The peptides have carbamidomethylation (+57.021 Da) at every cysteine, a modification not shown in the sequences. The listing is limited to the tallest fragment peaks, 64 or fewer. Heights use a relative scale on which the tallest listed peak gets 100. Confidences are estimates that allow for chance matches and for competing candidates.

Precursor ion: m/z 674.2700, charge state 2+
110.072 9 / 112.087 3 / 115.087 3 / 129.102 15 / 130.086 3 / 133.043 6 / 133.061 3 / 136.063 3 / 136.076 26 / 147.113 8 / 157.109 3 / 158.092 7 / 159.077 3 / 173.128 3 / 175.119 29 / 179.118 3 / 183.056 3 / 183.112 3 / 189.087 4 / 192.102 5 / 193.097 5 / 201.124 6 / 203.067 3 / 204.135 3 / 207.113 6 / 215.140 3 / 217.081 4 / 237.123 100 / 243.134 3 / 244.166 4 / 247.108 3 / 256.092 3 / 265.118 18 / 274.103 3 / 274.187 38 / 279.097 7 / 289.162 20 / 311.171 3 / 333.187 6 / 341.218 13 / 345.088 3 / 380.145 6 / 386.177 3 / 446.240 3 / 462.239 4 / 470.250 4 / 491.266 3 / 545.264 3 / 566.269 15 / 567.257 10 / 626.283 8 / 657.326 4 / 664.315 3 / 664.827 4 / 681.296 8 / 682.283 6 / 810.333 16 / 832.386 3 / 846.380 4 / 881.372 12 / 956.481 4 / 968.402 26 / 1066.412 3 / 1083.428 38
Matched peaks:
* 112.09 = imm. R-NH3
* 136.08 = imm. Y
* 157.11 = y1-H2O
* 158.09 = y1-NH3
* 159.08 = internal SA
* 175.12 = y1
* 203.07 = internal DS
* 237.12 = a2
* 247.11 = b2-H2O
* 256.09 = internal DSA-H2O
* 265.12 = b2
* 274.10 = internal DSA
* 279.10 = internal YD
* 289.16 = y3
* 380.15 = b3
* 386.18 = y4-NH3
* 566.27 = y5
* 681.30 = y6
* 810.33 = y7
* 881.37 = y8
* 968.40 = y9
* 1066.41 = y10-NH3
* 1083.43 = y10
Likeliest peptide: TYDSAEDYNGGR - strong, 90%
PTMs: none; Elemental formula: C55H78N16O24; Theoretical neutral mass: 1346.5375 Da; Backbone bonds with an ion: 8 of 11; Neutral mass: 1346.525 Da

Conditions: The study's record names Spodoptera frugiperda and Trichoplusia ni. The sample: strain: Sf21; material: cells; extract: tryptic peptides, high pH reversed-phase prefractionated; method: MaxQuant Andromeda peak list, HCD FTMS. Enzymatic digestion was performed using trypsin. Charge deconvolution was applied to those fragments whose charge was readable.